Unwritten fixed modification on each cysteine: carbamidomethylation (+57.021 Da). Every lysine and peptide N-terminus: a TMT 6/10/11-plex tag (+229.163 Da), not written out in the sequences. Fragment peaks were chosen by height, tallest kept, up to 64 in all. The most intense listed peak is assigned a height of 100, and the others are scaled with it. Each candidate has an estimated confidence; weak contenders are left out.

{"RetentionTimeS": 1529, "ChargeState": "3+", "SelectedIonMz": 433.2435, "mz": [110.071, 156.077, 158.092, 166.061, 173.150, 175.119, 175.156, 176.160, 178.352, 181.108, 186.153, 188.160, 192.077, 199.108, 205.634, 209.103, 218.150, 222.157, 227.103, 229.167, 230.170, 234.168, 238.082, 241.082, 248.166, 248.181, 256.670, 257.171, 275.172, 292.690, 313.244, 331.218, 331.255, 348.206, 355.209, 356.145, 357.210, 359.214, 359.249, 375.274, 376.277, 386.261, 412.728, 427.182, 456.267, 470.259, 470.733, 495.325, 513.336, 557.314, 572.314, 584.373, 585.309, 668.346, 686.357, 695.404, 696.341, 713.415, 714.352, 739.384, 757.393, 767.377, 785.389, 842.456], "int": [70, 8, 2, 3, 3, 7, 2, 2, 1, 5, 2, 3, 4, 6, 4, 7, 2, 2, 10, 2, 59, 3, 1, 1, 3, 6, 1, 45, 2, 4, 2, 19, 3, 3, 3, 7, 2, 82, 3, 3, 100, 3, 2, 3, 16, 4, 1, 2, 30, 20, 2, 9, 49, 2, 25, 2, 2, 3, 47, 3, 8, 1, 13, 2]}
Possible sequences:
1. EPEEAHK 0.99
Mods: only the fixed ones; Precursor error: +0.5 ppm; Protein match: Polynucleotide 5'-hydroxyl-kinase NOL9 (NOL9, Q5SY16); Protein's organism: Homo sapiens; Stretches of unproven order: none
Annotation: 376.277 [y(1)]; 359.214 [b(1)]; 110.071 [imm. H]; 230.170 [cleaved tag]; 585.309 [b(3)]; 714.352 [b(4)]; 257.171 [y(2)++]; 513.336 [y(2)]; 686.357 [a(4)]; 557.314 [a(3)]; 331.218 [a(1)]; 456.267 [b(2)]; 785.389 [b(5)]; 227.103 [internal-PE]; 584.373 [y(3)]; 757.393 [a(5)]; 356.145 [internal-PEE]; 209.103 [internal-AH]; 199.108 [internal-PE-CO]; 181.108 [internal-AH-CO]; 292.690 [y(3)++]; 470.259 [y(6)++]; 348.206 [y(4)-H2O++]; 713.415 [y(4)]; 359.249 [y(1)-NH3]; 427.182 [internal-PEEA]; 357.210 [y(4)++]; 695.404 [y(4)-H2O]; 412.728 [y(5)-H2O++]; 842.456 [y(5)]; 495.325 [y(2)-H2O]; 696.341 [b(4)-H2O]; 767.377 [b(5)-H2O]

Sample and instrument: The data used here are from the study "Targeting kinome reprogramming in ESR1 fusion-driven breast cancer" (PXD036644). Species listed for the study: Homo sapiens and Mus musculus. Protease for the digest: trypsin. Setup: LTQ Orbitrap, HCD.